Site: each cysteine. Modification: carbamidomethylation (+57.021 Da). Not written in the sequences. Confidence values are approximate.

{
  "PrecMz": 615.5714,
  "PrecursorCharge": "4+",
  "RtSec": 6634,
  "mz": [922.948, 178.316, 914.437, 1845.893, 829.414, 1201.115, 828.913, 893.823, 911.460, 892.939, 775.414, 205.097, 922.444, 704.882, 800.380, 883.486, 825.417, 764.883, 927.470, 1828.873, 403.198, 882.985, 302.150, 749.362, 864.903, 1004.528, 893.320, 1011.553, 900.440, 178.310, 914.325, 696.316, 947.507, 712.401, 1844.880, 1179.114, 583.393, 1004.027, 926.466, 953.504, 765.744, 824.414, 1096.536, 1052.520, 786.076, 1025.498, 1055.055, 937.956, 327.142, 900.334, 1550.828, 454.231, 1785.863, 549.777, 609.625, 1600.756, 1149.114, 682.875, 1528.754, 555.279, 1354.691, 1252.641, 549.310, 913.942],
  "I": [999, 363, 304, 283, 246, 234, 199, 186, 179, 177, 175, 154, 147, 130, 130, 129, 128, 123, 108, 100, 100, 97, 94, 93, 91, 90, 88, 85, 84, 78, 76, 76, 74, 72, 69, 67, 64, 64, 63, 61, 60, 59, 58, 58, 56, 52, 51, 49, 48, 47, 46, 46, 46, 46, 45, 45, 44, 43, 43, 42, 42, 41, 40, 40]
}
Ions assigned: {"696.316": "z5", "824.414": "z6 +K", "1052.520": "z8 +DI", "775.414": "z12 2+", "1004.027": "z16 2+", "786.076": "z19 3+ +FTT", "454.231": "c4", "555.279": "c5 +T", "911.460": "c8 +AER", "704.882": "c12 2+", "882.985": "c15 2+ +DIK", "947.507": "c16 2+ +E", "1011.553": "c17 2+ +K", "712.401": "c18 3+ +L", "765.744": "c19 3+ +C", "825.417": "z6+H", "1550.828": "z12+H", "883.486": "c15 2+ isotope", "1004.528": "z16 2+ isotope"}
Top hit: SFTTTAEREIVRDIKEKLCY
Reliability: high
Close rivals: none
Mods: only the fixed ones
Elemental formula: C107H175N29O35S
Calculated monoisotopic mass: 2458.2526 Da
Share of listed intensity explained: 23%
Cleavages seen: 11 of 19
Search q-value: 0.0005
Observed mass: 2458.256 Da
Order not fixed by the main ion series: F2-T4, A6-R8, E9-R12, D13-I14

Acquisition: Biological source: Homo sapiens. Conditions of this sample: method: Orbitrap Fusion Lumos, chymotrypsin digest, EThcD. Proteolysis: chymotrypsin. Ion dissociation was performed by EThcD.